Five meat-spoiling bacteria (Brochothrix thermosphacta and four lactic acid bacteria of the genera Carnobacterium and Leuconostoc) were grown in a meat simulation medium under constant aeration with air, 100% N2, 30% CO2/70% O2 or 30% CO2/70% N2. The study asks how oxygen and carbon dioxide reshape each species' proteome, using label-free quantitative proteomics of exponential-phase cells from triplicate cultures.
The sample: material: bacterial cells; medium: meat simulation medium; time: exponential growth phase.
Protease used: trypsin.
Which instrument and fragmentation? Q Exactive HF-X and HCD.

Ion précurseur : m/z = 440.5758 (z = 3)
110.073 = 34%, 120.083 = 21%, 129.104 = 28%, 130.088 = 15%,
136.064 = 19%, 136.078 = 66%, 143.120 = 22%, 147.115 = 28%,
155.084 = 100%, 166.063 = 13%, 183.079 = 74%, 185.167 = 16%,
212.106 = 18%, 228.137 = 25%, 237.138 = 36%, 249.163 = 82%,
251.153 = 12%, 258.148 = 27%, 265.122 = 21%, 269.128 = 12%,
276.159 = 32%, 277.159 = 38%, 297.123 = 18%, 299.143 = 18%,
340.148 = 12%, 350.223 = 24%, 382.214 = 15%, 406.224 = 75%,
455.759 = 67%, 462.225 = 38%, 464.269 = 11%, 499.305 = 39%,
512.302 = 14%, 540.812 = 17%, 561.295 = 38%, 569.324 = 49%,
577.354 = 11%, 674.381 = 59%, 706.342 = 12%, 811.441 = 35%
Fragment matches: y1 (147.115) | y2 (276.159) | y4 (462.225) | y5 (561.295) | y6 (674.381) | y7 (811.441) | y7 2+ (406.224) | y8 2+ (455.759) | y9 2+ (512.302) | y10 2+ (540.812) | y11 2+ (569.324) | b2 (183.079) | b4 (297.123) | y1-H2O (129.104) | y1-NH3 (130.088) | y2-H2O (258.148) | a2 (155.084) | a3 (212.106) | a4 (269.128) | int(GGI) (228.137) | int(VH) (237.138) | int(HL) (251.153) | int(IVH) (350.223) | imm(H) (110.073)
Peptide candidates:
#1 (-18.01)-EAGGIVHLVGEEK [likely, 75%]
Precursor neutral mass: 1318.706 Da